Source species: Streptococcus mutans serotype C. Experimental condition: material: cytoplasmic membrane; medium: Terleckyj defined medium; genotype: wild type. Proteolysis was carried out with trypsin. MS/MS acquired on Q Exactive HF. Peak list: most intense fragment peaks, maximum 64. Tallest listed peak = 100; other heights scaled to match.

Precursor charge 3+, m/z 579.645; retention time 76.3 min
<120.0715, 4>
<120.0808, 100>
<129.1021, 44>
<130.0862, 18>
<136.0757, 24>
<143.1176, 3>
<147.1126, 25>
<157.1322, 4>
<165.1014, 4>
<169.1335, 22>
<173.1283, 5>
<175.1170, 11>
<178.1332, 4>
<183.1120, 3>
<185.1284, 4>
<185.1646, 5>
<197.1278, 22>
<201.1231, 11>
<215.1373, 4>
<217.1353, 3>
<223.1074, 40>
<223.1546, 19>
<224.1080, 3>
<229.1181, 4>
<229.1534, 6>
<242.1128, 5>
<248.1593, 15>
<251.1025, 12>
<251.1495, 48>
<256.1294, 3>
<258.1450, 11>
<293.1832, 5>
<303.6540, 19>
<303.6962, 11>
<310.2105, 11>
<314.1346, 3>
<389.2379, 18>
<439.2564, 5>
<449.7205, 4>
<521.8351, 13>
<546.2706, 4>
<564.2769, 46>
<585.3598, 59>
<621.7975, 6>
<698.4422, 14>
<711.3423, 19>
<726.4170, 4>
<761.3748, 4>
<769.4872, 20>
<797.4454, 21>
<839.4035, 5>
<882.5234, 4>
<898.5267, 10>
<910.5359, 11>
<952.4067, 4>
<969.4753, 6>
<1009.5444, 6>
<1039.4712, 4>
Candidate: HLPSEFQEALPVLEK (0.99)
Calculated mass: 1735.9145 Da
Share of listed intensity explained: 65%
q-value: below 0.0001
From protein: CCA-adding enzyme (cca, Q8DUL8)
Position in protein: 5-19
Organism: Streptococcus mutans
Observed mass: 1735.913 Da
Residues whose order the peaks leave open: H1-L2, P3-E5, P11-V12, L13-E14
Identified fragments: [(120.0808, "imm(F)"), (129.1021, "y1-H2O"), (130.0862, "y1-NH3"), (147.1126, "y1"), (157.1322, "AL-CO internal"), (169.1335, "PV-CO internal"), (185.1284, "AL internal"), (197.1278, "PV internal"), (223.1546, "a2"), (251.1495, "b2"), (258.1450, "y2-H2O"), (293.1832, "y5^2+"), (310.2105, "LPV internal"), (314.1346, "PSE internal"), (389.2379, "y3"), (439.2564, "PVLE internal"), (546.2706, "b5-H2O"), (564.2769, "b5"), (585.3598, "y5"), (698.4422, "y6"), (711.3423, "b6"), (769.4872, "y7"), (839.4035, "b7"), (898.5267, "y8")]